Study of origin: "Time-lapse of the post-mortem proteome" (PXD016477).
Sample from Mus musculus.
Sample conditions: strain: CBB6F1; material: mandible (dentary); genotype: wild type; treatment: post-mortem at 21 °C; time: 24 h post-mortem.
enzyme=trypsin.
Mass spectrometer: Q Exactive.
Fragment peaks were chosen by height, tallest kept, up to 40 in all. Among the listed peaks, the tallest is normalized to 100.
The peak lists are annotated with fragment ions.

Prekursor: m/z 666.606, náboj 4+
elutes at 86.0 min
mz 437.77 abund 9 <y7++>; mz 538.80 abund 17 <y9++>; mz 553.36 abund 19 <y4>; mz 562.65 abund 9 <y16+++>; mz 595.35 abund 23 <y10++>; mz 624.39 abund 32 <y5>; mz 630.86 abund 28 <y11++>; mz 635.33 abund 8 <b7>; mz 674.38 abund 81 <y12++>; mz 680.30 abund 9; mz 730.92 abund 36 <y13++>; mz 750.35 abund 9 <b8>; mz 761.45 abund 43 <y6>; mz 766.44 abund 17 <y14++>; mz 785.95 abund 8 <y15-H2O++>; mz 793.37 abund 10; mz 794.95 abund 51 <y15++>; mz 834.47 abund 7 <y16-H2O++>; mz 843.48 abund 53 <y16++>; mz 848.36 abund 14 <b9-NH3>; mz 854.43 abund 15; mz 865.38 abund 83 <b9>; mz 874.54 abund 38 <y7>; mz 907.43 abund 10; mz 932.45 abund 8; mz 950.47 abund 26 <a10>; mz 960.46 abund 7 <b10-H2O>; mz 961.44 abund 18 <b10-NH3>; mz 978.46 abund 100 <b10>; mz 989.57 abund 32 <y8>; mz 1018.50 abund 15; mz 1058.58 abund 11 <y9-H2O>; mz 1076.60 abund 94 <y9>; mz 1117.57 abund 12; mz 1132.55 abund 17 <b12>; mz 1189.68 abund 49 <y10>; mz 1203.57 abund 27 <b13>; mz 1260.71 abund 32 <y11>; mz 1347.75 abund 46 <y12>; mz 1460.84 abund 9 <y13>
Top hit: ANAAGHLDDLPGALSALSDLHAHKLR
Confidence in the match: 0.99
PTMs: none
Formula: C115H187N37O36
Share of listed intensity explained: 93%
Bond coverage: 16 of 25
Neutral mass: 2662.395 Da
Order not shown by the fragments: A1-L7, H23-R26